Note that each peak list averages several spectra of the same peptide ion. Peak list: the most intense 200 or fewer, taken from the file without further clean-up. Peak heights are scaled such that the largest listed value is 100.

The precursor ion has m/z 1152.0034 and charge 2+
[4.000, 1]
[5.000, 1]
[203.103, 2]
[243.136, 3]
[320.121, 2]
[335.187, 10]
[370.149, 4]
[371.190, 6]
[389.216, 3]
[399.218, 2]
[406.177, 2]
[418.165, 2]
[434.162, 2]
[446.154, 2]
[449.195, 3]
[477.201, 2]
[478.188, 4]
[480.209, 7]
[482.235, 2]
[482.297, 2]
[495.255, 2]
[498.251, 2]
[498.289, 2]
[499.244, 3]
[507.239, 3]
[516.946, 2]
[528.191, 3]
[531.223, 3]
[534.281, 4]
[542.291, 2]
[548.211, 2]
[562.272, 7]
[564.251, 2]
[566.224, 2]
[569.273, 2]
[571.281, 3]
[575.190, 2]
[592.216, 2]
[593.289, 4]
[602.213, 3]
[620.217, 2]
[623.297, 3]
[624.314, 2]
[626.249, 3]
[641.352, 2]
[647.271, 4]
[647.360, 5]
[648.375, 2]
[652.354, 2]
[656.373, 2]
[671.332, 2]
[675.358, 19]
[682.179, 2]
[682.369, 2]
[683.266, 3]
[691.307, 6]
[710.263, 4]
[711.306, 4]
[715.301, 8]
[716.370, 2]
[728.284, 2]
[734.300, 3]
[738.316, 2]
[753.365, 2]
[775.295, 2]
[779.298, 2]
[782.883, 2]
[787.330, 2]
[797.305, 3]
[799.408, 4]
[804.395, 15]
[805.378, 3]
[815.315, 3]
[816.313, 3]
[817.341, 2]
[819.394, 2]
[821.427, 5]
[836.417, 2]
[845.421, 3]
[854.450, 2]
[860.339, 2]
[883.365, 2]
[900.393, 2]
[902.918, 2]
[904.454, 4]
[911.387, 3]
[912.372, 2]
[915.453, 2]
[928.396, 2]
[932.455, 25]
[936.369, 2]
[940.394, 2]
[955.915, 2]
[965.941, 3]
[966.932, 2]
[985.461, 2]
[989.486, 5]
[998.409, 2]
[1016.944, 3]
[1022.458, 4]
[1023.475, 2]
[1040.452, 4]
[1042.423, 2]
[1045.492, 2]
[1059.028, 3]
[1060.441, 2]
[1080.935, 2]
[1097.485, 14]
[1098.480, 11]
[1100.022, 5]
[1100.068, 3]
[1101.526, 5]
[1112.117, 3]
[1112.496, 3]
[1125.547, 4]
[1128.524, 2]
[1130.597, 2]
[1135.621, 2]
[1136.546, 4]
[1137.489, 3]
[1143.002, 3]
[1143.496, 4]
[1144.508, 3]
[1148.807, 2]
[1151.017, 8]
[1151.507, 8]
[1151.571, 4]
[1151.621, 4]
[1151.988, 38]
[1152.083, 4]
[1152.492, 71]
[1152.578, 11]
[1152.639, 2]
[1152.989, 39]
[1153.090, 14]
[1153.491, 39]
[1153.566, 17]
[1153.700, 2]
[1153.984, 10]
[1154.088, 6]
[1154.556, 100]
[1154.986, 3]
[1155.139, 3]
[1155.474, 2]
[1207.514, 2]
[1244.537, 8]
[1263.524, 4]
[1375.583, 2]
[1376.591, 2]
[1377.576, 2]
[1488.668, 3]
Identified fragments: 335.187 -> y3 | 478.188 -> b5 | 498.251 -> y4 | 710.263 -> b7-H2O | 715.301 -> y6 | 728.284 -> b7 | 797.305 -> b8-H2O | 815.315 -> b8 | 816.313 -> b8 iso1 | 900.393 -> a9 | 928.396 -> b9 | 1022.458 -> y9-H2O | 1023.475 -> y9-H2O iso1 | 1040.452 -> y9 | 1097.485 -> y10 | 1098.480 -> y10 iso1 | 1143.002 -> precursor-H2O^2 | 1143.496 -> precursor-H2O^2 iso1 | 1151.988 -> precursor^2 | 1152.492 -> precursor^2 iso1 | 1152.989 -> precursor^2 iso2 | 1153.491 -> precursor^2 iso3 | 1244.537 -> y11 | 1263.524 -> b12 | 1375.583 -> y12 | 1376.591 -> y12 iso1 | 1377.576 -> y12 iso2 | 1488.668 -> y13
Suggested sequence: FGGDTSYSIMFGPDIC(+57.02)GYSTK - 0.99
Modified residues: carbamidomethylation on C16
Molecular formula: C102H147N23O34S2
Monoisotopic mass: 2301.9922 Da
Share of listed intensity explained: 35%
Residues whose order the peaks leave open: F1-T5, S6-Y7, P13-I15, C16-G17, S19-K21

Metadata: Species sampled: Zea mays. Tandem mass spectra were obtained by CID.